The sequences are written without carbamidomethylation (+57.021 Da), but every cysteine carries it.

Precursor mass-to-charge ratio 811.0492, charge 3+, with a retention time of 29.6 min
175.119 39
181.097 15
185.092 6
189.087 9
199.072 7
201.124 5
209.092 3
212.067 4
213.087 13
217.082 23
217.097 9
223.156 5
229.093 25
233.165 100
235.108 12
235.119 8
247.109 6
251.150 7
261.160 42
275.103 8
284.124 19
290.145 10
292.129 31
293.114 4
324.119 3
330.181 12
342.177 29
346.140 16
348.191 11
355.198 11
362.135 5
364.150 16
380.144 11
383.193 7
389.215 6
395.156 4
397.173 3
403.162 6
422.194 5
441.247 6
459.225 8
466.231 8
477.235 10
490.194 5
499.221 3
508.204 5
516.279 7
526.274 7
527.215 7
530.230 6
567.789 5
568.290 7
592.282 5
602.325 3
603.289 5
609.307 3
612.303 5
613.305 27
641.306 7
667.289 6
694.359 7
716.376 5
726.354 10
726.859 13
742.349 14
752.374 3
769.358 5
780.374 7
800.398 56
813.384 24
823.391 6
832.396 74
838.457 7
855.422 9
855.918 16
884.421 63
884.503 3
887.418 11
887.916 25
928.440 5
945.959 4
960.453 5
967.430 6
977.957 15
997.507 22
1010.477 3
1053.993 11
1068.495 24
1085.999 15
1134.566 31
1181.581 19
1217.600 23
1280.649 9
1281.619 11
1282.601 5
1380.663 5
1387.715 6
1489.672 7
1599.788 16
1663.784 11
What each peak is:
- 175.119: y(1)
- 185.092: int PD-CO
- 189.087: int SE-CO
- 199.072: int SE-H2O
- 213.087: int PD
- 217.082: int SE
- 217.097: int FS-H2O
- 223.156: int HL-CO
- 233.165: a(2)
- 235.108: int FS
- 247.109: int VM[+15.9949]
- 251.150: int HL
- 261.160: b(2)
- 275.103: int EY-H2O
- 284.124: int PDA
- 290.145: y(2)
- 292.129: int YQ
- 293.114: int EY
- 330.181: b(3)-H2O
- 346.140: int FSE-H2O
- 348.191: b(3)
- 362.135: int SEY-H2O
- 364.150: int FSE
- 380.144: int SEY
- 383.193: int PDAV
- 389.215: y(3)
- 459.225: b(4)-H2O
- 477.235: b(4)
- 508.204: int SEYQ
- 526.274: y(4)
- 527.215: int FSEY
- 530.230: int PDAVM[+15.9949]
- 567.789: y(10)++
- 568.290: y(10)++ 13C
- 609.307: y(11)-CH4SO++
- 613.305: y(5)
- 641.306: y(11)++
- 667.289: int PDAVM[+15.9949]H
- 694.359: y(13)-CH4SO++
- 726.354: y(13)++
- 726.859: y(13)++ 13C
- 742.349: y(6)
- 800.398: y(15)-CH4SO++
- 813.384: y(7)
- 823.391: y(15)-H2O++
- 832.396: y(15)++
- 884.421: y(8)
- 887.418: y(16)-H2O++
- 887.916: y(16)-NH3++
- 945.959: y(17)-CH4SO++
- 977.957: y(17)++
- 997.507: y(9)
- 1053.993: y(19)-CH4SO++
- 1085.999: y(19)++
- 1134.566: y(10)
- 1217.600: y(11)-CH4SO
- 1380.663: y(12)
- 1387.715: y(13)-CH4SO
- 1599.788: y(15)-CH4SO
- 1663.784: y(15)
Candidates: {"IFSEYQPDAVM[+15.9949]HLAAESHVDR": "high, 99%"}
Formula: C106H159N29O35S
From protein: dTDP-glucose 4,6-dehydratase (rmlB, B6EPD7)
Stretches of unproven order: I1-F2, Y5-Q6, P7-D8

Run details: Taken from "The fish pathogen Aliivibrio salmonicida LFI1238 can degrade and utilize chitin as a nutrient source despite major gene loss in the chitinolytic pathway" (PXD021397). Organism of origin: Aliivibrio salmonicida LFI1238. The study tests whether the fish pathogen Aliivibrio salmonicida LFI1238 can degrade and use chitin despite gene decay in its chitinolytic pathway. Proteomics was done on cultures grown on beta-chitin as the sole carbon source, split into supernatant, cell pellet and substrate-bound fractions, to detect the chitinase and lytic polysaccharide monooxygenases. Sample details: strain: LFI1238; medium: minimal medium with 1% beta-chitin as sole carbon source; time: mid-exponential phase. Digested with trypsin. Instrument used: Q Exactive. Fragmentation used: HCD.